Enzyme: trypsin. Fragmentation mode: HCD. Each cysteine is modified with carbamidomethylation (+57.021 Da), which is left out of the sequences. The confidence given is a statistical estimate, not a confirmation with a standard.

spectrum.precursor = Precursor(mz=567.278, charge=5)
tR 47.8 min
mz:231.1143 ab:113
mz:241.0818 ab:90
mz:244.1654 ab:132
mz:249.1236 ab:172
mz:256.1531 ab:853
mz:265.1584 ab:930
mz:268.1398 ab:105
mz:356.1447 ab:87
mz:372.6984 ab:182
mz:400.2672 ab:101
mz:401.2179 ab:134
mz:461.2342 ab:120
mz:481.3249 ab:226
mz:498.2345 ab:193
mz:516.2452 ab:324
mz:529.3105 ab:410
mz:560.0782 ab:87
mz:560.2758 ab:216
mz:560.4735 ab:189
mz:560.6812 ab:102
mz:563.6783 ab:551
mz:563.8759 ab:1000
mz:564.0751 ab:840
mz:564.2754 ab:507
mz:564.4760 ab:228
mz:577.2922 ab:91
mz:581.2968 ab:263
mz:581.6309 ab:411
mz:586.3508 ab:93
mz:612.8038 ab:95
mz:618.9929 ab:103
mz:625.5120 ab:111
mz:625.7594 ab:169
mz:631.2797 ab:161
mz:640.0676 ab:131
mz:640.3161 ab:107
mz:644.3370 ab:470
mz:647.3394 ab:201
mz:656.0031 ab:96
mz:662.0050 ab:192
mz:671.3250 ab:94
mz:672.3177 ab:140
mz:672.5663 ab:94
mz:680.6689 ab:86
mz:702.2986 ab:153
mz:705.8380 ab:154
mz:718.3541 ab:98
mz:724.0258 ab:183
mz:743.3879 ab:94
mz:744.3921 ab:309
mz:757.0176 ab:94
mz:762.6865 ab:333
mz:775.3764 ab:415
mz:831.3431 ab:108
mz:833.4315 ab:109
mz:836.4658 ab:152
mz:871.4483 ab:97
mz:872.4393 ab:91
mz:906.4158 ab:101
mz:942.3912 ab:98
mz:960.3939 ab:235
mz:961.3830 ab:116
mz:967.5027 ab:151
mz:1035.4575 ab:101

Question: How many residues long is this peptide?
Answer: 23 residues long.

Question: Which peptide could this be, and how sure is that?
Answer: EFKEEGEEIPRVKPEEMMDERPK (confidence 0.99)

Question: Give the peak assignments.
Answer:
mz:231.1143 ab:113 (none)
mz:241.0818 ab:90 (none)
mz:244.1654 ab:132 (y2)
mz:249.1236 ab:172 (a2)
mz:256.1531 ab:853 (y4-H2O(2+))
mz:265.1584 ab:930 (y4(2+))
mz:268.1398 ab:105 (none)
mz:356.1447 ab:87 (internal PEE)
mz:372.6984 ab:182 (none)
mz:400.2672 ab:101 (y3)
mz:401.2179 ab:134 (none)
mz:461.2342 ab:120 (none)
mz:481.3249 ab:226 (internal PRVK)
mz:498.2345 ab:193 (internal DERP)
mz:516.2452 ab:324 (b4-H2O)
mz:529.3105 ab:410 (y4)
mz:560.0782 ab:87 (none)
mz:560.2758 ab:216 (none)
mz:560.4735 ab:189 (none)
mz:560.6812 ab:102 (none)
mz:563.6783 ab:551 (p-H2O(5+))
mz:563.8759 ab:1000 (p-NH3(5+))
mz:564.0751 ab:840 (p-NH3(5+) isotope)
mz:564.2754 ab:507 (p-NH3(5+) 2nd isotope)
mz:564.4760 ab:228 (p-NH3(5+) 3rd isotope)
mz:577.2922 ab:91 (none)
mz:581.2968 ab:263 (y14(3+))
mz:581.6309 ab:411 (y14(3+) isotope)
mz:586.3508 ab:93 (none)
mz:612.8038 ab:95 (none)
mz:618.9929 ab:103 (y15(3+))
mz:625.5120 ab:111 (none)
mz:625.7594 ab:169 (none)
mz:631.2797 ab:161 (y10(2+))
mz:640.0676 ab:131 (none)
mz:640.3161 ab:107 (none)
mz:644.3370 ab:470 (y5)
mz:647.3394 ab:201 (none)
mz:656.0031 ab:96 (none)
mz:662.0050 ab:192 (y16(3+))
mz:671.3250 ab:94 (none)
mz:672.3177 ab:140 (none)
mz:672.5663 ab:94 (none)
mz:680.6689 ab:86 (none)
mz:702.2986 ab:153 (none)
mz:705.8380 ab:154 (none)
mz:718.3541 ab:98 (none)
mz:724.0258 ab:183 (y18(3+))
mz:743.3879 ab:94 (none)
mz:744.3921 ab:309 (none)
mz:757.0176 ab:94 (none)
mz:762.6865 ab:333 (none)
mz:775.3764 ab:415 (y6)
mz:831.3431 ab:108 (none)
mz:833.4315 ab:109 (none)
mz:836.4658 ab:152 (none)
mz:871.4483 ab:97 (y14(2+))
mz:872.4393 ab:91 (none)
mz:906.4158 ab:101 (y7)
mz:942.3912 ab:98 (none)
mz:960.3939 ab:235 (b8-H2O)
mz:961.3830 ab:116 (b8-NH3)
mz:967.5027 ab:151 (none)
mz:1035.4575 ab:101 (y8)

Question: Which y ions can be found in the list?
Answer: y2, y3, y4, y5, y6, y7, y8, y10, y14, y15, y16 and y18.

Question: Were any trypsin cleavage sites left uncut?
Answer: 2, C-terminal to K3 and R11.

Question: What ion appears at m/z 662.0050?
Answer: You are looking at y16(3+) at m/z 662.0050, which corresponds to the last 16 residues (EIPRVKPEEMMDERPK), charge 3+.